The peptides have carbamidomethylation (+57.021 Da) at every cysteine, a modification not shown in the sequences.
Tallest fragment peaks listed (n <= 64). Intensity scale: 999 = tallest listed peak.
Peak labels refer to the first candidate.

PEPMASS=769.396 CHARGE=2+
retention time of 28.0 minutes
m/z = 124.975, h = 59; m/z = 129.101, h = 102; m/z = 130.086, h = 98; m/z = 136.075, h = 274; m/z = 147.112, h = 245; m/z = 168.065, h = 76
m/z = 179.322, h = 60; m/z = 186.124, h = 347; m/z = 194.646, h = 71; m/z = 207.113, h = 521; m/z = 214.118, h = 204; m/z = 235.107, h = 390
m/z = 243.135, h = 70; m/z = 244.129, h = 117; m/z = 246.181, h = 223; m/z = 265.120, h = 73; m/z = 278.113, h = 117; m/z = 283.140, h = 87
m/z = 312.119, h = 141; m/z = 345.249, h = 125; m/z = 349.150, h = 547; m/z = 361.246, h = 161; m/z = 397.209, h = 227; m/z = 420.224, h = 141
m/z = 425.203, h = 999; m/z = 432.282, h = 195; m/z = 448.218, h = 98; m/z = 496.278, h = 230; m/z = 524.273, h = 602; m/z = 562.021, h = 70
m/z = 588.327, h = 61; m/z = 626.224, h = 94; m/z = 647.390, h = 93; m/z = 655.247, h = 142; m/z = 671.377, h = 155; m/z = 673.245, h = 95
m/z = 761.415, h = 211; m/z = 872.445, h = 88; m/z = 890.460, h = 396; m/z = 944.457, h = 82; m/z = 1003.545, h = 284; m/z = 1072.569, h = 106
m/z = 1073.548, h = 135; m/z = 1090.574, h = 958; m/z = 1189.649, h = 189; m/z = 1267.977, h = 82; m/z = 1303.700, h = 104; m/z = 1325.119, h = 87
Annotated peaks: [(1090.574, "y10"), (349.150, "b3"), (207.113, "a2"), (890.460, "y8"), (235.107, "b2"), (186.124, "NV-CO internal"), (1003.545, "y9"), (136.075, "imm Y"), (147.112, "y1"), (761.415, "y7"), (214.118, "NV internal"), (432.282, "y4"), (1189.649, "y11"), (361.246, "y3"), (420.224, "a4"), (1073.548, "y10-NH3"), (278.113, "YN internal"), (1072.569, "y10-H2O"), (1303.700, "y12"), (129.101, "y1-H2O"), (130.086, "y1-NH3"), (448.218, "b4"), (872.445, "y8-H2O"), (243.135, "LE internal")]
Peptide candidates:
- AYNVSLENNTATLK (0.99)
Modified residues: none; Elemental formula: C66H108N18O24; Calculated mass: 1536.7784 Da; Cleavages seen: 9 of 13; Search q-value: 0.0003; Measured neutral mass: 1536.777 Da; Order not shown by the fragments: A1-Y2, N8-T10, T12-L13

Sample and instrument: The protein sample was treated with trypsin for digestion. The instrument in this experiment was Q Exactive HF; ions were fragmented by HCD.